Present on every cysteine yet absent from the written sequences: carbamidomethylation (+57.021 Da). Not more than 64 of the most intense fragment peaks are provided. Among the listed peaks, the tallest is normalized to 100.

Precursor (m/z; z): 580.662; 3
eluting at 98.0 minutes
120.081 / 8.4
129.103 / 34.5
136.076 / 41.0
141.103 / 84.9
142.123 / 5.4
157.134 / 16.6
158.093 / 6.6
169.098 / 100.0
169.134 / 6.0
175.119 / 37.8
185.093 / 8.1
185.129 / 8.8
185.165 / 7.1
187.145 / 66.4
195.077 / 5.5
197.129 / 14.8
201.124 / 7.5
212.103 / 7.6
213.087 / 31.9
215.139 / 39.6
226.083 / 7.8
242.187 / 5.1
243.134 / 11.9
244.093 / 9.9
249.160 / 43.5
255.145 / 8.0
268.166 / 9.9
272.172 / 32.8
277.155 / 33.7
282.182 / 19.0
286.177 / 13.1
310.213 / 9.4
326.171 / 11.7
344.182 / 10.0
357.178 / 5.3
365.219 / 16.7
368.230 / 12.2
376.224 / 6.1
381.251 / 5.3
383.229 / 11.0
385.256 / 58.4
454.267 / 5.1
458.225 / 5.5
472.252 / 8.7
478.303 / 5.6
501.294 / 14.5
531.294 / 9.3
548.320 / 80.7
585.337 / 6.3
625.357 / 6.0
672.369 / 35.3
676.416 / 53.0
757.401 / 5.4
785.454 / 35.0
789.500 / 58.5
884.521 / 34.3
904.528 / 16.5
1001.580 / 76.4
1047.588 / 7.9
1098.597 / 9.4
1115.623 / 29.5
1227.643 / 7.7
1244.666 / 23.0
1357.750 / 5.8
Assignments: 136.076: Imm-Y | 141.103: a2 | 157.134: int. AI-28 | 158.093: y1-17 | 169.098: b2 | 175.119: y1 | 185.093: int. PD-28 | 185.129: int. AI | 187.145: int. IT-28 | 197.129: int. IT-18 | 212.103: int. NP | 213.087: int. PD | 215.139: int. IT | 226.083: int. EN-18 | 242.187: int. IK | 243.134: int. LE | 244.093: int. EN | 268.166: int. AIT-18 | 282.182: b3 | 286.177: int. AIT | 326.171: int. PDI | 344.182: int. TLE | 357.178: int. LEN | 365.219: b4-18 | 368.230: y3-17 | 383.229: b4 | 385.256: y3 | 454.267: int. PDIK | 458.225: int. TLEN | 478.303: b5-18 | 501.294: y8^2+ | 531.294: y4-17 | 548.320: y4 | 625.357: b6 | 676.416: y5 | 789.500: y6 | 904.528: y7 | 1001.580: y8 | 1098.597: y9-17 | 1115.623: y9 | 1227.643: y10-17 | 1244.666: y10 | 1357.750: y11
Candidate peptides:
1. PAITLENPDIKYPLR, 99%
Mods: none; Theoretical neutral mass: 1738.9618 Da; Bonds covered: 12 of 14; Protein: NADH-cytochrome b5 reductase 3 (Cyb5r3, Q9DCN2); Position in protein: 32-46; Species: Mus musculus; Precursor neutral mass: 1738.964 Da; Specificity: one end was not made by the enzyme

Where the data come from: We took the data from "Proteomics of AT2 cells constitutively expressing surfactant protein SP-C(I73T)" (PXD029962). Sample origin: Mus musculus. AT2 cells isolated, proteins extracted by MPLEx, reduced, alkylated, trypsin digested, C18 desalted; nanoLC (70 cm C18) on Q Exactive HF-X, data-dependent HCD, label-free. The sample: strain: C57BL/6J; material: isolated lung alveolar type 2 cells; genotype: wild type (WT/CreERT). The enzyme used for digestion was trypsin. Method used for fragmentation: HCD.